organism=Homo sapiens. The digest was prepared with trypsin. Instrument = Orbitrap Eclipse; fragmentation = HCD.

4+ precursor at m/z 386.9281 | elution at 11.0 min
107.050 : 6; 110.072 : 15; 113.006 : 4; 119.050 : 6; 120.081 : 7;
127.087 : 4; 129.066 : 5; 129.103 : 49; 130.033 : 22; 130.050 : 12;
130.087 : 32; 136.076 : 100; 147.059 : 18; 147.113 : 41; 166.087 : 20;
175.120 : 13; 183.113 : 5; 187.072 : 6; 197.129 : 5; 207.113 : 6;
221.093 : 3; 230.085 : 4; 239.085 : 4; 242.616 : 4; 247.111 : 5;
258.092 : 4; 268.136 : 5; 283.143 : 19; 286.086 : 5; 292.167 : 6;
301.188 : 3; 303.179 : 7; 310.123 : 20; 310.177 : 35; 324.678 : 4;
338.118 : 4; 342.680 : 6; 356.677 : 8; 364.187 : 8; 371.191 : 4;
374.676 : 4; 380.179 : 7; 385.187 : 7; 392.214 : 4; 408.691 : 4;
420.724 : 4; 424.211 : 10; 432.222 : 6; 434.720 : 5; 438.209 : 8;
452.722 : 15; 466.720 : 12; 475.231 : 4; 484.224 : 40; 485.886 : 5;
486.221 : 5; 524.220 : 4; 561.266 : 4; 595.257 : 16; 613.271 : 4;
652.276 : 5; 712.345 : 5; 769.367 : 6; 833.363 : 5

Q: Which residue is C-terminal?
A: Lysine [K].

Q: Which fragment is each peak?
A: y1 147.11 | y2 310.18 | y3 484.22 | y3 2+ 242.62 | y4 613.27 | b2 247.11 | b6 712.35 | b6 2+ 356.68 | b7 2+ 438.21 | b8 2+ 466.72 | y1-H2O 129.10 | y1-NH3 130.09 | y2-H2O 292.17 | y4-H2O 595.26 | y5-H2O 652.28 | b2-CH4SO 183.11 | int GE 187.07 | int YG 221.09 | int C[Propionamide]Y-CO 310.12 | int C[Propionamide]Y 338.12 | Imm-H 110.07 | Imm-Y 136.08

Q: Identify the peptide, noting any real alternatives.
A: VM[Oxidation]KHEAYGEC[Propionamide]YK
Confidence: 0.90

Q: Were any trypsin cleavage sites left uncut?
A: 1 skipped, after K3.

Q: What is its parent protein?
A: Collagen alpha-2(VI) chain (COL6A2, P12110), residues 237 to 248.